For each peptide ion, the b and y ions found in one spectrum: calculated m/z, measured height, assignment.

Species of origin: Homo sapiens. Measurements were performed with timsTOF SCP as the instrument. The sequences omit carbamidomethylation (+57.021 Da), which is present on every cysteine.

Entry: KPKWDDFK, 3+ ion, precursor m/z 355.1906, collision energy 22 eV
294.181 558 y2
355.661 985 y5++
409.208 806 y3
419.708 999 y6++
468.235 551 y7++
524.235 599 y4
710.314 599 y5
838.409 675 y6

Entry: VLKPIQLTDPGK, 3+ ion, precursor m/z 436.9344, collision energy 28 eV
301.187 806 y3
438.307 719 b4
517.262 999 y5
758.404 580 y7
792.534 97 b7
871.488 430 y8

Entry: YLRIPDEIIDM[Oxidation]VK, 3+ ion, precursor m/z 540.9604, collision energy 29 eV
311.167 580 y5++
367.709 338 y6++
379.713 955 b6++
393.217 639 y3
433.256 771 b3
444.235 940 b7++
500.777 536 b8++
508.244 999 y4
546.340 529 b4
557.319 632 b9++
621.328 852 y5
672.863 808 y11++
688.350 676 b11++
729.405 551 y12++
734.412 705 y6
758.420 433 b6
863.454 558 y7
887.462 808 b7
978.481 389 y8
1000.546 455 b8

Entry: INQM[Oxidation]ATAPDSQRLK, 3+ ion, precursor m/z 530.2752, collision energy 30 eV
316.198 816 y5++
356.193 617 b3
373.711 515 y6++
416.298 999 y3
422.238 637 y7++
457.756 576 y8++
503.228 219 b4
508.280 494 y9++
543.799 566 y10++
544.357 392 y4
617.316 489 y11++
631.389 897 y5
665.314 479 b12++
675.313 260 b6
681.346 658 y12++
721.856 296 b13++
738.367 290 y13++
746.350 352 b7
746.416 392 y6
843.468 836 y7
914.505 449 y8
1015.553 423 y9
1086.590 331 y10

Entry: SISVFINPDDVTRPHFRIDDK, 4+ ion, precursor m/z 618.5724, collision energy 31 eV
288.155 542 b3
647.376 500 b6
855.932 586 y14++
912.953 691 y15++
969.495 999 y16++

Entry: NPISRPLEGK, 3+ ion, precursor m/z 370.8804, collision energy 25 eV
333.177 800 y3
350.211 999 y6++
393.727 492 y7++
446.261 838 y4
450.269 918 y8++
498.795 845 y9++
543.314 838 y5
699.415 316 y6
786.447 867 y7
899.531 338 y8

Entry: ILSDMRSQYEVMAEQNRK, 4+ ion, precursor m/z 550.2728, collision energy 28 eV
314.207 189 b3
337.683 221 y5++
402.208 330 b7++
417.257 533 y3
438.721 316 y7++
488.256 999 y8++
545.315 415 y4
547.769 537 b9++
612.290 622 b10++
634.309 519 y10++
674.358 693 y5
741.854 259 y12++
745.395 645 y6
876.436 599 y7
885.425 368 y14++
975.504 250 y8
1094.530 302 b9
1104.547 372 y9